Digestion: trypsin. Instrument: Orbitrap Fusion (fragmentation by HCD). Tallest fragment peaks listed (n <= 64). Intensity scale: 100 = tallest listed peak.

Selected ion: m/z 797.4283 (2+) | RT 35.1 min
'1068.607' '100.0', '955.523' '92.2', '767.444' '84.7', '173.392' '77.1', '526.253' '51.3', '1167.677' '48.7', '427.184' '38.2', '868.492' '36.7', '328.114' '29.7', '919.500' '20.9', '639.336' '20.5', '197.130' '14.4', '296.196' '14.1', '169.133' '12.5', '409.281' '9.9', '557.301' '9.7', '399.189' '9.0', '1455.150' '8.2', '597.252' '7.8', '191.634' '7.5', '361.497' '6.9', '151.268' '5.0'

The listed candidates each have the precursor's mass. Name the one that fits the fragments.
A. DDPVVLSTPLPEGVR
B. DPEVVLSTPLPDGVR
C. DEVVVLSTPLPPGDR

DDPVVLSTPLPEGVR, candidate A.

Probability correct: 0.99
Peak annotations: 169.133 [internal-PV-CO]; 197.130 [internal-PV]; 296.196 [internal-PVV]; 328.114 [b(3)]; 399.189 [a(4)]; 409.281 [internal-PVVL]; 427.184 [b(4)]; 526.253 [b(5)]; 557.301 [y(5)]; 639.336 [b(6)]; 767.444 [y(7)]; 868.492 [y(8)]; 955.523 [y(9)]; 1068.607 [y(10)]; 1167.677 [y(11)]